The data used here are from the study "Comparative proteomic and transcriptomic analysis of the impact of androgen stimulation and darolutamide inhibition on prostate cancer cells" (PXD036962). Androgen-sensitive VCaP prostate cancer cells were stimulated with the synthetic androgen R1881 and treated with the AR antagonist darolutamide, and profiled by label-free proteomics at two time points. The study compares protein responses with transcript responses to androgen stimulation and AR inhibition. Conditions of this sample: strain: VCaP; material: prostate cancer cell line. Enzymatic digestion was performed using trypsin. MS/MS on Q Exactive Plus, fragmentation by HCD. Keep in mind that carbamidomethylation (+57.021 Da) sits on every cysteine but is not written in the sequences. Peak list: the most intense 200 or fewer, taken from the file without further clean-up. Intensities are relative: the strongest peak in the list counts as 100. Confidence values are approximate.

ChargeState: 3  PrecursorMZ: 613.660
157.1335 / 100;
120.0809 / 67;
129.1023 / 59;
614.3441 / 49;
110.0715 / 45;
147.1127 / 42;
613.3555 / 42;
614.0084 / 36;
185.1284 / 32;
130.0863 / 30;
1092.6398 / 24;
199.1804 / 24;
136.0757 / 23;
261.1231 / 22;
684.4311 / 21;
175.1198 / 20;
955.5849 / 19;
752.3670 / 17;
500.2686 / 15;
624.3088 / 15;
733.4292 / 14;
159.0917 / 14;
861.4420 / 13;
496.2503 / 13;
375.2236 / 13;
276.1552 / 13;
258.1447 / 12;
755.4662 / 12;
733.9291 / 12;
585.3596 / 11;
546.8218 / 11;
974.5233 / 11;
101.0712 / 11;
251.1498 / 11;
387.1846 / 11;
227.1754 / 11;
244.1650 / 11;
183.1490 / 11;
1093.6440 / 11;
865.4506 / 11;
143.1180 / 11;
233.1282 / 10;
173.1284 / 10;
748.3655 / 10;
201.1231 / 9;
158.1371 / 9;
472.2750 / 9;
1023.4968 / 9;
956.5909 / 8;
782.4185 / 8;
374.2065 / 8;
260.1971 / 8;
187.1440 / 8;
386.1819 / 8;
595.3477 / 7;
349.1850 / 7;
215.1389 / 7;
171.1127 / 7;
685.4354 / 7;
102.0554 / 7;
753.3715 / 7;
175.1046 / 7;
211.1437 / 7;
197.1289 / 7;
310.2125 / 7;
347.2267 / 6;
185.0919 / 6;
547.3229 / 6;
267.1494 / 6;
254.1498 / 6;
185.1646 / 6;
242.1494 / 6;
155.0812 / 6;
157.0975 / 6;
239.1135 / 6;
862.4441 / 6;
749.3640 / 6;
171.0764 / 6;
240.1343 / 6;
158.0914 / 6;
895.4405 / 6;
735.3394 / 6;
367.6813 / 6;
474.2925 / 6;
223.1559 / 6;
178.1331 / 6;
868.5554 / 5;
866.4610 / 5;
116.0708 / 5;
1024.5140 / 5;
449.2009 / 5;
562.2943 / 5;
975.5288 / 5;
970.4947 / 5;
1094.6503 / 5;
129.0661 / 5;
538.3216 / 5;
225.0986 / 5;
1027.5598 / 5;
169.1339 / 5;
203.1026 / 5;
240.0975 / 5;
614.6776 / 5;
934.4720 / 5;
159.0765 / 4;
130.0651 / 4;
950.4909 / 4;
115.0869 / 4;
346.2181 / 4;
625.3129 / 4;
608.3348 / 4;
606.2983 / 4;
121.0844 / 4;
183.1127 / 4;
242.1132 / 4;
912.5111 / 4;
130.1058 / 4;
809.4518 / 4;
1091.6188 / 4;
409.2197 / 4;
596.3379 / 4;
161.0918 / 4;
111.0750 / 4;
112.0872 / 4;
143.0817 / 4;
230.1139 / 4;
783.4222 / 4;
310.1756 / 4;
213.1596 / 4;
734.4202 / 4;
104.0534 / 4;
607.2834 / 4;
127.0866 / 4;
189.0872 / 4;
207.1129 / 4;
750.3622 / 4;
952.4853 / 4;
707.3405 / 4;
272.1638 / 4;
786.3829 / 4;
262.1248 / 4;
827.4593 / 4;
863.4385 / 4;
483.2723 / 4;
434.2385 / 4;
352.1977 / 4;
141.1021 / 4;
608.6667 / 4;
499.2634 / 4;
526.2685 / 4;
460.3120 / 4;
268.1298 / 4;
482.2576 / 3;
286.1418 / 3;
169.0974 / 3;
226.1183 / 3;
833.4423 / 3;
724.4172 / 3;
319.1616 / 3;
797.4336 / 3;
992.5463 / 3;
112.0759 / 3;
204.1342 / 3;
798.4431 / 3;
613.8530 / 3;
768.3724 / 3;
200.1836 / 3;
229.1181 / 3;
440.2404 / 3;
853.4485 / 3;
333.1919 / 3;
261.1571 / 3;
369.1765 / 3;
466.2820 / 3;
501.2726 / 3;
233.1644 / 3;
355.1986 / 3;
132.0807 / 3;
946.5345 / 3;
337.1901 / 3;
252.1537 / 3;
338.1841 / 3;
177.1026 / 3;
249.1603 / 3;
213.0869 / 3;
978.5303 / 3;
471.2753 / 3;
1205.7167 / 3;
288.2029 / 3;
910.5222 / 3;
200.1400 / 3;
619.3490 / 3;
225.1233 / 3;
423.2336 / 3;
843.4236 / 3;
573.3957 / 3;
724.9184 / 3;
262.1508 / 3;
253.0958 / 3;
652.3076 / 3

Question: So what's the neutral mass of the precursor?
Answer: That works out to 1837.958 Da: (m/z − 1.00728) × 3.

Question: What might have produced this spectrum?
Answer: KLEM(+15.99)TELLLQQFSSR
ID confidence: 98%

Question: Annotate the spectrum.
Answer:
mz,ion
120.0809,imm. F
175.1198,y1
752.3670,y6
624.3088,y5
861.4420,b7
496.2503,y4
974.5233,b8
101.0712,imm. Q
865.4506,y7
349.1850,y3
102.0554,imm. E
753.3715,y6 13C
862.4441,b7 13C
158.0914,y1-NH3
735.3394,y6-NH3
367.6813,y6-H2O(2+)
866.4610,y7 13C
975.5288,b8 13C
625.3129,y5 13C
608.3348,b10(2+)
606.2983,y5-H2O
121.0844,imm. F 13C
1091.6188,y9
112.0872,imm. R-NH3
104.0534,imm. M
607.2834,y5-NH3
833.4423,a7
797.4336,b7-CH4SO
798.4431,b7-CH4SO 13C
978.5303,y8
910.5222,b8-CH4SO
843.4236,b7-H2O
262.1508,y2
Likely co-fragmented peptide: ALSTPYIHSLAPIVVEK (3+, m/z 613.35): y1 147.1127, b2 185.1284, y2 276.1552, y3 375.2236, y4 474.2925, y6 684.4311, y7 755.4662, y9 955.5849, b9 970.4947, y10 1092.6398, y11 1205.7167